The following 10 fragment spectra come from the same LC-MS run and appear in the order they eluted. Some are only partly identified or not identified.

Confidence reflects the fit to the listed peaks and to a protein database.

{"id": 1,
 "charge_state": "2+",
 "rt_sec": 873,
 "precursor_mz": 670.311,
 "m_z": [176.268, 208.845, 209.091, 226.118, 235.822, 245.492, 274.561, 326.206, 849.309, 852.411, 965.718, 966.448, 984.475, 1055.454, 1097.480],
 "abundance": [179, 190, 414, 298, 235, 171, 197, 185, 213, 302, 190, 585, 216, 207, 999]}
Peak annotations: 1097.48 (y9) | 966.45 (y8) | 852.41 (y7) | 226.12 (b2-NH3)
Best hit: NKMNNTFNSNR
Confidence: very likely, 90%
Alternatives: none
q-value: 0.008
Residues the ladder does not order: N1-K2, N5-R11

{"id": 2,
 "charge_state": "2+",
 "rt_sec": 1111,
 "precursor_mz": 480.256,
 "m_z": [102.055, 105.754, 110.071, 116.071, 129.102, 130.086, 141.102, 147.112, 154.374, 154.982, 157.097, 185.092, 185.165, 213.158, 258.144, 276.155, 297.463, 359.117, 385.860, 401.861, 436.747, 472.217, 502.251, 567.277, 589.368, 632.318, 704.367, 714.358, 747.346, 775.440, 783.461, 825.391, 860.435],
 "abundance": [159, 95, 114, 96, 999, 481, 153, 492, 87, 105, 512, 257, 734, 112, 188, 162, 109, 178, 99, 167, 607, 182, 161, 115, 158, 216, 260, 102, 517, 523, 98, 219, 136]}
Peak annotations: 129.10 (y1-H2O) | 185.17 (a2) | 747.35 (y6) | 147.11 (y1) | 130.09 (y1-NH3) | 632.32 (y5) | 258.14 (y2-H2O) | 359.12 (internal DNE) | 276.16 (y2) | 102.06 (immonium E) | 860.44 (y7) | 213.16 (b2)
Best hit: VIDNEIEK
Confidence: very likely, 95%
Alternatives: none
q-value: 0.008
Residues the ladder does not order: N4-I6

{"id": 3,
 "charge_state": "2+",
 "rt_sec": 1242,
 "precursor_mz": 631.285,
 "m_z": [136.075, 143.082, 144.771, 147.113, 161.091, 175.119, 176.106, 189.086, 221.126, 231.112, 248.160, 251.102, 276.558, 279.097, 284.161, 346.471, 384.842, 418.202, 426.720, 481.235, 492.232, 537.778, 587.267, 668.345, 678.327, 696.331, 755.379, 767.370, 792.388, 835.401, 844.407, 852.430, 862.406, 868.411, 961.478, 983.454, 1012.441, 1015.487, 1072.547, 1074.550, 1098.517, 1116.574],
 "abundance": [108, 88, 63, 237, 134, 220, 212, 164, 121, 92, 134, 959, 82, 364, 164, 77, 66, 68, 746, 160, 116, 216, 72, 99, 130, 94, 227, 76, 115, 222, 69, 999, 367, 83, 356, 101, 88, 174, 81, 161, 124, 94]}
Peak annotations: -
Best hit: unknown

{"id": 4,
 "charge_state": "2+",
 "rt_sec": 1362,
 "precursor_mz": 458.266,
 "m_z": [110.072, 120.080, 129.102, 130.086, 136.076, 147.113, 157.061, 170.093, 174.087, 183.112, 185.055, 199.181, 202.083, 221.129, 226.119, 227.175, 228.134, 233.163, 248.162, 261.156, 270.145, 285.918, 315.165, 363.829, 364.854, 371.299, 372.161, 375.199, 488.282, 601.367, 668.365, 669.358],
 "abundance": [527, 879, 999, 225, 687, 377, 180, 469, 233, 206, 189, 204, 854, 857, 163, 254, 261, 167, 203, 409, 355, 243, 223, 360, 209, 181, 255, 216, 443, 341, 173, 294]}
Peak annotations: 129.10 (y1-H2O) | 202.08 (b2) | 488.28 (y4) | 261.16 (y2) | 147.11 (y1) | 601.37 (y5) | 174.09 (a2) | 130.09 (y1-NH3) | 315.17 (b3) | 375.20 (y3) | 185.06 (b2-NH3)
Best hit: SNLLINNK
Confidence: very likely, 95%
Alternatives: none
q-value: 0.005
Residues the ladder does not order: S1-N2

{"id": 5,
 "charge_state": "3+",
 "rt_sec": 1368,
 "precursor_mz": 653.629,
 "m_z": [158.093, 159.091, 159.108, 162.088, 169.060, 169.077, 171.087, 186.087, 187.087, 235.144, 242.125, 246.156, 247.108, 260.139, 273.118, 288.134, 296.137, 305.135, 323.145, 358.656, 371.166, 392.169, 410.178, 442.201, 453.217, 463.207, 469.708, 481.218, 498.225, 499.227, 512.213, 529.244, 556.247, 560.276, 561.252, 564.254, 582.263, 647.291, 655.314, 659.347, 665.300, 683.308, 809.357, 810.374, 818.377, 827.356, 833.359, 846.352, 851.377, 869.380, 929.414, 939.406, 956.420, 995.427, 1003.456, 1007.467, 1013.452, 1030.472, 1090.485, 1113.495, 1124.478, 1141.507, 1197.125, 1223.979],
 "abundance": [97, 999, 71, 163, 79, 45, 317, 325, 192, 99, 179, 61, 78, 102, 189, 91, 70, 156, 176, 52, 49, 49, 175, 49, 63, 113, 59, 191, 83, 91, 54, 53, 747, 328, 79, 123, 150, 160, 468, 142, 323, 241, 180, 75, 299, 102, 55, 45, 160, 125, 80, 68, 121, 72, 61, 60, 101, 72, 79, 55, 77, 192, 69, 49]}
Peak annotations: -
Best hit: no confident match

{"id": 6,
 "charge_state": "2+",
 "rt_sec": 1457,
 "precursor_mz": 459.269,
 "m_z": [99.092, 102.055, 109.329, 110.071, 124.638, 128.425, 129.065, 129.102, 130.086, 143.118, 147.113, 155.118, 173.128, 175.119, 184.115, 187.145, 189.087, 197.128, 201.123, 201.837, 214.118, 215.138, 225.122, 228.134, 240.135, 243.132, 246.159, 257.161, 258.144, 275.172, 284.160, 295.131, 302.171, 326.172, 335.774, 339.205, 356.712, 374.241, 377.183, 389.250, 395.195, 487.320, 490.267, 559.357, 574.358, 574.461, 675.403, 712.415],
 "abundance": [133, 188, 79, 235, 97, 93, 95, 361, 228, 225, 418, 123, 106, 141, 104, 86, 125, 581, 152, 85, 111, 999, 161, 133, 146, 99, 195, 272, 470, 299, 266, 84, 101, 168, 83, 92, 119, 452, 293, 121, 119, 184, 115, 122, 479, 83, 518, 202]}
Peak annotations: 215.14 (a2) | 675.40 (y6) | 574.36 (y5) | 258.14 (y2-NH3) | 374.24 (y3) | 147.11 (y1) | 129.10 (y1-H2O) | 275.17 (y2) | 257.16 (y2-H2O) | 284.16 (internal LTS-H2O) | 130.09 (y1-NH3) | 102.06 (a1) | 487.32 (y4) | 326.17 (b3-H2O) | 225.12 (b2-H2O) | 201.12 (internal SL) | 228.13 (internal VQ) | 189.09 (internal TS) | 173.13 (internal SL-CO) | 302.17 (internal LTS) | 243.13 (b2)
Best hit: ELTSLVQK
Confidence: near certain, 98%
Alternatives: none
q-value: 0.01
Residues the ladder does not order: E1-L2

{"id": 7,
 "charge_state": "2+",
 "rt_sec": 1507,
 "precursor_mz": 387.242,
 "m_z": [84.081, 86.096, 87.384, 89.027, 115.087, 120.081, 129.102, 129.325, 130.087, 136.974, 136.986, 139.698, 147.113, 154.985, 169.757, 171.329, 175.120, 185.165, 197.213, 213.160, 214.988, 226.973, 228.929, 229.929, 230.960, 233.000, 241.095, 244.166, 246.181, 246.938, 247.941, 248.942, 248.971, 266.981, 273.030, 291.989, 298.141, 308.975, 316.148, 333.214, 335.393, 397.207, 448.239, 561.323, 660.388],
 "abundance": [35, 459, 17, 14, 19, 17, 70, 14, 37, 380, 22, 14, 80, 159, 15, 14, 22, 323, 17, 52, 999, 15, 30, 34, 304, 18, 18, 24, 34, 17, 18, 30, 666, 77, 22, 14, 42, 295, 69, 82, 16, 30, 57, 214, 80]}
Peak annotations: 86.10 (immonium L/I) | 185.17 (a2) | 561.32 (y5) | 333.21 (y3) | 147.11 (y1) | 660.39 (y6) | 129.10 (y1-H2O) | 316.15 (internal LDS) | 448.24 (y4) | 213.16 (b2) | 298.14 (internal LDS-H2O) | 130.09 (y1-NH3) | 84.08 (immonium K-NH3) | 246.18 (y2)
Best hit: LVLDSVK
Confidence: very likely, 95%
Alternatives: none
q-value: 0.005
Residues the ladder does not order: none

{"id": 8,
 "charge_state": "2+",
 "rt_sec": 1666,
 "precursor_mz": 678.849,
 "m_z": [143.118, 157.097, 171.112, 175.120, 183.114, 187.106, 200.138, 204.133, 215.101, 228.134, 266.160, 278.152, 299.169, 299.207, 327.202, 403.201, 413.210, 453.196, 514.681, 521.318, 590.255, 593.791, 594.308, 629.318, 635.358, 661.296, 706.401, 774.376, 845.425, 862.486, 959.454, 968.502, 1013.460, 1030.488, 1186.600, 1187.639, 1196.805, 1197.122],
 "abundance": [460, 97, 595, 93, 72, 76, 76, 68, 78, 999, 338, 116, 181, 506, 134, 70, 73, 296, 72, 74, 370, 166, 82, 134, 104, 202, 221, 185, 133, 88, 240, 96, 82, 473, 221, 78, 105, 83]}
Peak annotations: -
Best hit: no confident match

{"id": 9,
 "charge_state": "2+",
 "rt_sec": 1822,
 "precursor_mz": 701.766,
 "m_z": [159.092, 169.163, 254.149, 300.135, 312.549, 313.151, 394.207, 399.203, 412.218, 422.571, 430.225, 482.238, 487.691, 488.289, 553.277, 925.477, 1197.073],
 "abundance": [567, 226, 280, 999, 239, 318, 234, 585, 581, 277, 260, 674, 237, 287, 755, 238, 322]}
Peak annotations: -
Best hit: unassigned

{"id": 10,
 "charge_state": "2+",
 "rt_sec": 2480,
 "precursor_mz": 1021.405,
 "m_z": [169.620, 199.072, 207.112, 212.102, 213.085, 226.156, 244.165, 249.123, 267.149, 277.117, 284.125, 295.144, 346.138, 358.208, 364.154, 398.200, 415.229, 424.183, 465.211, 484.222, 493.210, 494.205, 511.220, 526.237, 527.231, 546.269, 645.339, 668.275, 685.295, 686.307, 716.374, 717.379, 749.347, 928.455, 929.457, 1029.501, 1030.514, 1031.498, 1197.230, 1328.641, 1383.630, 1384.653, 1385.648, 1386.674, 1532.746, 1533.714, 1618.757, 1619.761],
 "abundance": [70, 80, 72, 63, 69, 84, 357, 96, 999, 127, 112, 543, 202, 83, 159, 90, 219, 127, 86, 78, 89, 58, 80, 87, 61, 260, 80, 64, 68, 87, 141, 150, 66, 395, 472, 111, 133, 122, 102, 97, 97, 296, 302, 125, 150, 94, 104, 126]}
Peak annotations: -
Best hit: unidentified

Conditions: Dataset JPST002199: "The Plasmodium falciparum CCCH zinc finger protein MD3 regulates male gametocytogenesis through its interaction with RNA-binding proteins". The sample: organism: Plasmodium falciparum. Proteolysis was carried out with trypsin. Fragmented using HCD.